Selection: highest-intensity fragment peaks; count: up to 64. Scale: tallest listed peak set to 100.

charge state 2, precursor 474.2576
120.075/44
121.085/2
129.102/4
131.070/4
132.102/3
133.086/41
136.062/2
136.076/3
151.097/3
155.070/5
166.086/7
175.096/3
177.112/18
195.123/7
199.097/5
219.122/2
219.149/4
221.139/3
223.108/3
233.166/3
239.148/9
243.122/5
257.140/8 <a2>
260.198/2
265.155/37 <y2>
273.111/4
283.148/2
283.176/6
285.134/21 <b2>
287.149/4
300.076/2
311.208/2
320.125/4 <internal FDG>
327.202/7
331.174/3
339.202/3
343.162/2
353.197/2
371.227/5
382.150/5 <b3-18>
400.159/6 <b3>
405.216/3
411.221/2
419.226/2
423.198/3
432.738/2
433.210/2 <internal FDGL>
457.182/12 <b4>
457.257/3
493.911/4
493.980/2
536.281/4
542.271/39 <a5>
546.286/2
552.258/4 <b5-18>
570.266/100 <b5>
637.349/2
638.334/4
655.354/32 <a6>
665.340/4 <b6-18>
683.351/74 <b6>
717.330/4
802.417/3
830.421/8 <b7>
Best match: HFDGLIFV (0.99)
Chemical formula: C47H66N10O11 | Matched intensity: 58% | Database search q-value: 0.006 | Neutral mass: 946.501 Da | Order not shown by the fragments: H1-F2

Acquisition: The sample derives from Homo sapiens. Sample details: strain: C1R.B*35:01; material: B-lymphoblastoid cells; genotype: transfected with HLA-B*35:01; treatment: uninfected; extract: HLA class I peptides immunopurified with W6/32 antibody; fraction: pool 1. No protease was used to prepare these peptides. Which instrument? Q Exactive.